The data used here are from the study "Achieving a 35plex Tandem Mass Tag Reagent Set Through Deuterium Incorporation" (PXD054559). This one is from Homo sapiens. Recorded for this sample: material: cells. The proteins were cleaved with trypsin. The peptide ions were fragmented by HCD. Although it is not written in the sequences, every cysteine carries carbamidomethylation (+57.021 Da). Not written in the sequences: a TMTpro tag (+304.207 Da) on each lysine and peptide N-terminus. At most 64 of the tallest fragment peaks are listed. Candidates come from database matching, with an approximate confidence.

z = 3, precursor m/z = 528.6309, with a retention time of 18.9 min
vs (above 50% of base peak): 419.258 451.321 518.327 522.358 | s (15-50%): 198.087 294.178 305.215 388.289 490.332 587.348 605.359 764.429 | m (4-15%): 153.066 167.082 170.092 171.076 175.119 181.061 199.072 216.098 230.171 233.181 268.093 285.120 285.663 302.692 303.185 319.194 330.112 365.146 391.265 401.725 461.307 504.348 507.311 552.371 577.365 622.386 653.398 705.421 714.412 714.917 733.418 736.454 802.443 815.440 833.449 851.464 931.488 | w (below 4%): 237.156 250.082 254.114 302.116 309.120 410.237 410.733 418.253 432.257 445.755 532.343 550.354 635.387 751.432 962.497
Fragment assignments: 451.32: y1 +K | 522.36: y2 +A | 653.40: y3 +M | 764.43: y4 +Q(-nh3) | 851.46: y5 +S | 419.26: b1 +N | 518.33: b2 +V | 605.36: b3 +S | 733.42: b4 +Q | 931.49: b6 +SQ(-nh3) | 504.35: y2-H2O | 635.39: y3-H2O | 833.45: y5-H2O | 962.50: y6-NH3 | 587.35: b3-H2O | 802.44: b5-H2O | 391.27: a1 | 490.33: a2 | 577.37: a3 | 705.42: a4 | 171.08: int. SQ(-nh3)-CO | 181.06: int. SQ(-nh3)-H2O | 198.09: int. SQ-H2O | 199.07: int. SQ(-nh3) | 216.10: int. SQ | 330.11: int. SQ(-nh3)M | 305.22: whole tag
Leading candidate: NVSQSQ(-nh3)MAK
Confidence: medium, 75%
Alternative assignments: -
Measured neutral mass: 1582.871 Da